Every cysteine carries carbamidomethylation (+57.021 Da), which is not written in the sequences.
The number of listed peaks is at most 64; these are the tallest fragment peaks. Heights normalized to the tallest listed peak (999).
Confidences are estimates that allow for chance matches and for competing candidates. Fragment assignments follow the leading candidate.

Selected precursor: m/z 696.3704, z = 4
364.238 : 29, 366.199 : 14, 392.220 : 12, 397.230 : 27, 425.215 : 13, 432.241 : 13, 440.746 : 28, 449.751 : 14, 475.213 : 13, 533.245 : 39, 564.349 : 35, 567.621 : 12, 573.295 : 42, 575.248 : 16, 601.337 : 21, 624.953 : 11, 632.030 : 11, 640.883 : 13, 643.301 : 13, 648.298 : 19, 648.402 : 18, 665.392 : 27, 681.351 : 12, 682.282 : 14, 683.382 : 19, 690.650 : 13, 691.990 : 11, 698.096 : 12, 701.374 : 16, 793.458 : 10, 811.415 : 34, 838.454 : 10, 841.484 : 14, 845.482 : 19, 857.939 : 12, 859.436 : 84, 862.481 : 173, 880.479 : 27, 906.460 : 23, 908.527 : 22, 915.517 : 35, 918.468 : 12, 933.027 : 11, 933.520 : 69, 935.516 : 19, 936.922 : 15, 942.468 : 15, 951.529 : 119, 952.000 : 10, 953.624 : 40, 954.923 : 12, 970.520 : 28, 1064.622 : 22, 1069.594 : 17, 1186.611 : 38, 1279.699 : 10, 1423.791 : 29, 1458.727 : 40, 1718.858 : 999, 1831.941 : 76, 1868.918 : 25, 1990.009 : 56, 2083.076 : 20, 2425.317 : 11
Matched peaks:
- 533.245: y4
- 1458.727: y12
- 811.415: y13++
- 1718.858: y14
- 1831.941: y15
- 952.000: y16++
- 1990.009: y17
- 364.238: b3
- 564.349: b5
- 665.392: b6
- 793.458: b7
- 397.230: b7++
- 880.479: b8
- 440.746: b8++
- 951.529: b9
- 1064.622: b10
- 862.481: b8-H2O
- 432.241: b8-NH3++
- 933.520: b9-H2O
Likeliest peptide: IHLISTQSAIPYALRVELEDWN(+0.98)GR
Match confidence: more likely than not, 80%
Other candidates: something else - less likely, 20%

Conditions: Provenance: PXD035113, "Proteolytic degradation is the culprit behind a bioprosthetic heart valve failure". Species of origin: Homo sapiens. For digestion, trypsin was used. Spectra were acquired on maXis.